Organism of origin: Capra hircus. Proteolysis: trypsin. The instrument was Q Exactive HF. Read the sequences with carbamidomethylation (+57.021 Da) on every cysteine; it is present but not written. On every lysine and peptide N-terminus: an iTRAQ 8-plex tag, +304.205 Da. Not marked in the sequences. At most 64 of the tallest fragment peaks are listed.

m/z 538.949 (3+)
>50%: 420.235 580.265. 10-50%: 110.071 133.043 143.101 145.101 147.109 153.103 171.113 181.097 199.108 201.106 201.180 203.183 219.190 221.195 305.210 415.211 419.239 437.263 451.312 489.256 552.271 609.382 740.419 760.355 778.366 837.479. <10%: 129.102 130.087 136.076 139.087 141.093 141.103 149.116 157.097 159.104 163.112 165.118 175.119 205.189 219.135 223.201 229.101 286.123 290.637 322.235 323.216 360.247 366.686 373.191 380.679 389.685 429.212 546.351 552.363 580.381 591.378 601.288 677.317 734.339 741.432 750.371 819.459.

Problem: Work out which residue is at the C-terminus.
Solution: Lysine, K.

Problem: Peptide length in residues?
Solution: 9 residues in total.

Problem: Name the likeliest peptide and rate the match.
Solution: DCPTPMGTK
Reliability: firm, 99%

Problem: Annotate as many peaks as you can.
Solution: imm. C(cam) = 133.043; cleaved tag = 305.210; y5^2 = 419.239; b1 = 420.235; y1 = 451.312; a2 = 552.271; y2 = 552.363; b2 = 580.265; y3-18 = 591.378; y3 = 609.382; b3 = 677.317; y4 = 740.419; a4 = 750.371; b4-18 = 760.355; b4 = 778.366; y5-18 = 819.459; y5 = 837.479